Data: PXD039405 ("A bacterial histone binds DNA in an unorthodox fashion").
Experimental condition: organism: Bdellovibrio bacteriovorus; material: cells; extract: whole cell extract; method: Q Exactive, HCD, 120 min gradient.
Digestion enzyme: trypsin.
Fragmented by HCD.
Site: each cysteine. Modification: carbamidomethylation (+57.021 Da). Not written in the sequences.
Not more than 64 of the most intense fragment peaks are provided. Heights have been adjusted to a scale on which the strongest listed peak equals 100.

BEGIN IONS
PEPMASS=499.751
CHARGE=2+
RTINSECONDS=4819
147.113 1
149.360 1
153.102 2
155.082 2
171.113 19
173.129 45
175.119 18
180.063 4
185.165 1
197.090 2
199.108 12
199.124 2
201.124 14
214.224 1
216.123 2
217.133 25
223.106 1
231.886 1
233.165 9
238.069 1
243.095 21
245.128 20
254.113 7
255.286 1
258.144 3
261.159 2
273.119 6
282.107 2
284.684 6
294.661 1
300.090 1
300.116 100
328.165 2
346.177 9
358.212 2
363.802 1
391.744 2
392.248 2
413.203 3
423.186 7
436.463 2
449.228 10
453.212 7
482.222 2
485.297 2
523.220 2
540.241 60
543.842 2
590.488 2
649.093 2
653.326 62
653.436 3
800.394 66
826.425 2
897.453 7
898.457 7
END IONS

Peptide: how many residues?
Its length is 8 residues.

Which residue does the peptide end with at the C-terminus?
The residue is arginine (R).

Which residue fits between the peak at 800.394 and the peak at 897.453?
Observed 97.059, residue mass 97.053, matched to proline (P).

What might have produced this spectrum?
TPFISYDR 99%

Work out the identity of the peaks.
800.394 -> y6 | 653.326 -> y5 | 540.241 -> y4 | 173.129 -> int IS-28 | 217.133 -> int PF-28 | 245.128 -> int PF | 171.113 -> a2 | 175.119 -> y1 | 201.124 -> int IS | 199.108 -> b2 | 449.228 -> y7^2+ | 233.165 -> int FI-28 | 346.177 -> b3 | 453.212 -> y3 | 898.457 -> y7 iso1 | 897.453 -> y7 | 273.119 -> y2-17 | 261.159 -> int FI | 328.165 -> b3-18 | 523.220 -> y4-17 | 358.212 -> int PFI

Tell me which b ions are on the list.
b2 and b3.

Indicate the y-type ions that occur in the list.
y1, y3, y4, y5, y6 and y7.